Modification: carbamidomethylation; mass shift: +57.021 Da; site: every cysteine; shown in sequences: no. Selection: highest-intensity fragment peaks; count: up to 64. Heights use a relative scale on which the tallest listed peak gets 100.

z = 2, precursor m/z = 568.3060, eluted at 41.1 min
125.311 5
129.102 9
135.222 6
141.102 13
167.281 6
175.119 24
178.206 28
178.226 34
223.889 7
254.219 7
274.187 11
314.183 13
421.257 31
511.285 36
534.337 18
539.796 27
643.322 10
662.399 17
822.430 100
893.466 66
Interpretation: K[+114.0429]ACQIFVR
Assignment confidence: high, 99%
Other contenders: none in contention
Mods: a diglycine remnant of ubiquitin on K1 | Formula: C49H82N16O13S | Calculated mass: 1134.5968 Da | Share of listed intensity explained: 60% | Bond coverage: 7 of 7 | From protein: Heterogeneous nuclear ribonucleoprotein M (HNRNPM, P52272) | Observed mass: 1134.597 Da | Order not shown by the fragments: none
Interpreted peaks:
125.311 5 = none
129.102 9 = none
135.222 6 = none
141.102 13 = none
167.281 6 = none
175.119 24 = y1
178.206 28 = none
178.226 34 = none
223.889 7 = none
254.219 7 = none
274.187 11 = y2
314.183 13 = b2
421.257 31 = y3
511.285 36 = none
534.337 18 = y4
539.796 27 = none
643.322 10 = none
662.399 17 = y5
822.430 100 = y6
893.466 66 = y7

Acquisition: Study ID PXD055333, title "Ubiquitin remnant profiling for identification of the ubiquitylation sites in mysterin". The sample is from Homo sapiens. Recorded for this sample: strain: HEK293T; material: cells; genotype: mysterin RING finger mutant (H4014N) overexpression; extract: K-ε-GG ubiquitin remnant peptide enrichment. For digestion, trypsin was used. The spectra come from Orbitrap Fusion Lumos, and fragmentation was by HCD.